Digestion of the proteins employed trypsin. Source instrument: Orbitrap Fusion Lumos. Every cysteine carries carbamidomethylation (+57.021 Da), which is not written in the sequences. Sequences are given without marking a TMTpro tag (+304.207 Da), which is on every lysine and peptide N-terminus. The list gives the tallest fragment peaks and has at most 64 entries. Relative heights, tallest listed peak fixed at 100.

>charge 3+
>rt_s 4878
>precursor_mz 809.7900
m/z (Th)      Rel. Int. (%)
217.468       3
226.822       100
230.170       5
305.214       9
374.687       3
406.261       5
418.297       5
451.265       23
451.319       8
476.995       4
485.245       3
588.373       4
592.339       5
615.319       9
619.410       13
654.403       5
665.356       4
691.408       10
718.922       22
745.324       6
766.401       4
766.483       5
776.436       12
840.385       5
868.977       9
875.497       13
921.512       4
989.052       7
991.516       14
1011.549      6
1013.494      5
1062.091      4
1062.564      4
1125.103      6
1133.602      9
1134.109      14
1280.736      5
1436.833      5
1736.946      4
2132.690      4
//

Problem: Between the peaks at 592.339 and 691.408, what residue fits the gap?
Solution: The separation is 99.069, consistent with valine (V) at residue mass 99.068.

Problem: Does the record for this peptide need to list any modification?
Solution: Yes, the peptide carries deamidation on N7.

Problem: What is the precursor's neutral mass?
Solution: 2426.348 Da, the result of (m/z minus 1.00728) times 3.

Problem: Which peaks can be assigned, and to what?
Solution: {"451.265": "y3", "665.356": "y5", "875.497": "y7", "654.403": "y8(2+)", "1436.833": "y9", "718.922": "y9(2+)", "776.436": "y10(2+)", "1736.946": "y13", "868.977": "y13(2+)", "1011.549": "y15(2+)", "406.261": "b1", "592.339": "b2", "691.408": "b3", "991.516": "b7", "989.052": "b13(2+)", "305.214": "whole tag"}

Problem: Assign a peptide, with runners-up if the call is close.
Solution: TWVGGAN(+0.98)EKPLVDYLR (confidence 99%)

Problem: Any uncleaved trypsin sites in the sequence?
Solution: No missed cleavages.

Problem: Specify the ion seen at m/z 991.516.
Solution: The peak at m/z 991.516 comes from b7, that is, the first 7 residues (TWVGGAN), charge 1+.

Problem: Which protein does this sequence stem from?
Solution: UDP-N-acetylmuramoylalanine--D-glutamate ligase (murD, Q6MIF8), residues 142 to 157.